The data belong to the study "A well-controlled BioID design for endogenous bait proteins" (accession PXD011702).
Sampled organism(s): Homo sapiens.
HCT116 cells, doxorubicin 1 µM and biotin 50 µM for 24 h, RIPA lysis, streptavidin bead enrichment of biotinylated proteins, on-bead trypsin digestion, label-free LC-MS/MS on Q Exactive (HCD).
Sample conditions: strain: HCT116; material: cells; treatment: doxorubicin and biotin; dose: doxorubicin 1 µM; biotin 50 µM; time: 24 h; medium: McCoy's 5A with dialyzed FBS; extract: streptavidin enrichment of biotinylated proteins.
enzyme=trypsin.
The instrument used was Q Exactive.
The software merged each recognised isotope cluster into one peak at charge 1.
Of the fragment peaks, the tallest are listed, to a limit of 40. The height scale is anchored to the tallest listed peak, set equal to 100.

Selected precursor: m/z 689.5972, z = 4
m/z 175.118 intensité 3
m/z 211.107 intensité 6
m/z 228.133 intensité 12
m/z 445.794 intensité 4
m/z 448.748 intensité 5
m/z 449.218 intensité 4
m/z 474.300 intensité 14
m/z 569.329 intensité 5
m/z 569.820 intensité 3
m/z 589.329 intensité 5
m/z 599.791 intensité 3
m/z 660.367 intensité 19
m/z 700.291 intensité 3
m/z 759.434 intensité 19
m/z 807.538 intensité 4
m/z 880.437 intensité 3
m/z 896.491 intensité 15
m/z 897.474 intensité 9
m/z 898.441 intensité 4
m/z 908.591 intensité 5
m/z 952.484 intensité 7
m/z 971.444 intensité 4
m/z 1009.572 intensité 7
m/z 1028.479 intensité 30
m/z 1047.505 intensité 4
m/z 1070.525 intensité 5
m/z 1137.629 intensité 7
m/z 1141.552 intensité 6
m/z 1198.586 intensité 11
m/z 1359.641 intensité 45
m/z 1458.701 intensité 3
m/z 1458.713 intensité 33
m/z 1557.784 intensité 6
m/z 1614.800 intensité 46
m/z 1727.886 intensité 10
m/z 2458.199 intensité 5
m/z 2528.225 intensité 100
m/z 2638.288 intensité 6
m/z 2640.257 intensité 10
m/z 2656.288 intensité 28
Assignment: VQAERPDTMLGVVC[+119.0041]GALHVADVSLR - probable
Molecular formula: C115H195N35O37S3; Calculated mass: 2754.3615 Da; Share of listed intensity explained: 86%; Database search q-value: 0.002; Protein match: Acetyl-CoA carboxylase 1 (ACACA, Q13085); Position in protein: 621-645; Taxon: Homo sapiens; Neutral mass: 2754.360 Da; Residues whose order the peaks leave open: A3-T8, G15-A16, V22-L24
Fragment assignments:
- y1, 175.118
- y4, 474.300
- y5, 589.329
- y6, 660.367
- y7, 759.434
- y8, 896.491
- y8²⁺, 448.748
- y9, 1009.572
- y11, 1137.629
- y11²⁺, 569.329
- y12, 1359.641
- y13, 1458.713
- y14, 1557.784
- y15, 1614.800
- y16, 1727.886
- y23, 2528.225
- y24, 2656.288
- b2, 228.133
- b8²⁺, 449.218
- b9, 1028.479
- b10, 1141.552
- b11, 1198.586
- b11²⁺, 599.791
- y24-H2O, 2638.288
- b2-NH3, 211.107